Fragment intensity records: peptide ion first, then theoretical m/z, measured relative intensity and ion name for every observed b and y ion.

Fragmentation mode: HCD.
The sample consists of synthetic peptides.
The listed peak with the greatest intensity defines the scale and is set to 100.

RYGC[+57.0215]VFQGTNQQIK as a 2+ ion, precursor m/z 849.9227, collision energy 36
147.1128 80 y1+
260.1969 24 y2+
656.2986 23 b11++
783.3607 63 b6+
788.4261 19 y7+
911.4193 100 b7+
968.4407 25 b8+
1069.4884 30 b9+
1183.5312 67 b10+
1439.6484 30 b12+

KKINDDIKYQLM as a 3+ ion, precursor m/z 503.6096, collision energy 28
129.1022 17 b2++
150.0583 100 y1+
257.1972 4 b2+
263.1424 22 y2+
300.1792 4 b5++
357.6927 12 b6++
370.2813 5 b3+
398.2253 2 y6++
414.2347 7 b7++
478.2822 4 b8++
484.3242 2 b4+
554.2643 2 y4+
559.8138 9 b9++
599.3511 6 b5+
623.8431 71 b10++
680.3852 94 b11++
682.3593 16 y5+
690.8632 2 y11++
714.3781 13 b6+
827.4622 13 b7+
910.4703 1 y7+
955.5571 4 b8+

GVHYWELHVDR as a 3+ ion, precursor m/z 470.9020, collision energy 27
157.0972 10 b2+
175.1190 32 y1+
229.1133 5 b4++
263.6403 78 y4++
290.1459 19 y2+
294.1561 49 b3+
320.1823 74 y5++
322.1530 16 b5++
384.7036 6 y6++
389.2143 83 y3+
457.2194 17 b4+
477.7432 42 y7++
511.7458 12 b8++
526.2732 70 y4+
559.2749 100 y8++
618.7935 6 b10++
627.8044 79 y9++
639.3573 30 y5+
643.2987 8 b5+
768.3999 40 y6+
772.3413 37 b6+
885.4254 17 b7+
954.4792 24 y7+
1117.5425 10 y8+

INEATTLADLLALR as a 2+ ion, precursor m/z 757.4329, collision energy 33
175.1190 47 y1+
228.1343 84 b2+
288.2030 20 y2+
357.1768 60 b3+
359.2401 23 y3+
428.2140 12 b4+
472.3242 14 y4+
529.2617 8 b5+
585.4083 49 y5+
700.4352 37 y6+
771.4723 100 y7+
884.5564 46 y8+
985.6041 72 y9+
1086.6517 86 y10+
1157.6888 52 y11+
1286.7314 29 y12+
1400.7744 8 y13+

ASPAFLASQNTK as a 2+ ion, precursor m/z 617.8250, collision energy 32
147.1128 7 y1+
159.0764 12 b2+
248.1605 8 y2+
256.1292 20 b3+
327.1663 19 b4+
362.2034 20 y3+
381.2112 1 y7++
454.7455 3 y8++
474.2347 12 b5+
490.2620 11 y4+
490.2640 11 y9++
538.7904 82 y10++
577.2940 58 y5+
582.3064 3 y11++
587.3188 7 b6+
648.3311 100 y6+
658.3559 1 b7+
745.3879 1 b8+
761.4152 68 y7+
873.4465 1 b9+
908.4836 74 y8+
979.5208 32 y9+
1076.5735 12 y10+
1163.6055 1 y11+

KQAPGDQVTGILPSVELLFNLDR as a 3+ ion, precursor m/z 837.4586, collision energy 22
175.1190 3 y1+
290.1459 9 y2+
328.1979 9 b3+
403.2299 5 y3+
463.2405 2 b9++
491.7513 5 b10++
510.2797 1 y8++
517.2729 19 y4+
548.2933 57 b11++
597.2991 1 b6+
604.8353 89 b12++
651.8563 100 y11++
653.3617 5 b13++
664.3413 36 y5+
696.8777 3 b14++
708.3983 23 y12++
725.3577 1 b7+
746.4119 8 b15++
777.4254 19 y6+
810.9332 21 b16++
824.4261 3 b8+
843.9749 2 y15++
867.4753 25 b17++
890.5094 12 y7+
924.0173 25 b18++
925.4738 3 b9+
982.4952 8 b10+
997.5515 9 b19++
1019.5520 18 y8+
1054.5730 3 b20++
1092.0890 3 y20++
1095.5793 23 b11+
1111.1150 5 b21++
1118.6205 4 y9+
1168.6284 2 b22++
1205.6525 4 y10+
1208.6633 43 b12+
1302.7052 87 y11+
1415.7893 8 y12+

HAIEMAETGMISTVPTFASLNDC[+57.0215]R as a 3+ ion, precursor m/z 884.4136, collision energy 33
175.1190 14 y1+
209.1033 5 b2+
226.1186 3 b4++
322.1874 5 b3+
335.1496 31 y2+
450.1765 3 y3+
451.2299 4 b4+
470.7133 13 b9++
536.2335 7 b10++
564.2195 5 y4+
582.2704 6 b5+
590.7744 10 y10++
592.7756 7 b11++
677.3035 5 y5+
764.3356 16 y6+
782.3502 12 b7+
835.3727 12 y7+
883.3978 9 b8+
940.4193 40 b9+
982.4411 12 y8+
1044.5106 4 b20++
1071.4598 41 b10+
1083.4888 7 y9+
1180.5415 100 y10+
1184.5438 9 b11+
1467.6897 7 y13+

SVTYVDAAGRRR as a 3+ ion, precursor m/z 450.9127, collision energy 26
175.1190 8 y1+
187.1077 26 b2+
244.1642 1 y3++
272.6750 1 y4++
288.1554 5 b3+
308.1935 1 y5++
331.2201 1 y2+
343.7121 13 y6++
401.2256 7 y7++
450.7597 28 y8++
532.2914 24 y9++
582.8152 100 y10++
588.8096 1 b11++
632.3495 1 y11++